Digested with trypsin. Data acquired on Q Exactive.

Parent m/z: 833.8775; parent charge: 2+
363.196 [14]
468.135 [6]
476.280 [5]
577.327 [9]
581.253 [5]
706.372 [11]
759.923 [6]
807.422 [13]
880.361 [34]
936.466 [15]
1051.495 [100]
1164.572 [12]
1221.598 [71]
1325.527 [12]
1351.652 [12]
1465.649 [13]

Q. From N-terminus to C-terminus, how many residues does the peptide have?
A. 15 residues in total.

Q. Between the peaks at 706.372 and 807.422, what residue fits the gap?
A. A gap of 101.050 fits threonine (T), residue mass 101.048.

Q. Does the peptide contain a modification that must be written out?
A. No reportable modification.

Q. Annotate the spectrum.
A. 363.196 is y3 +TSR; 476.280 is y4 +I; 577.327 is y5 +T; 706.372 is y6 +E; 807.422 is y7 +T; 936.466 is y8 +E; 1051.495 is y9 +D; 1164.572 is y10 +I; 1221.598 is y11 +G; 1465.649 is y13 +DE

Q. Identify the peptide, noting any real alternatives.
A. SNDEGIDETETITSR (prob. 99%)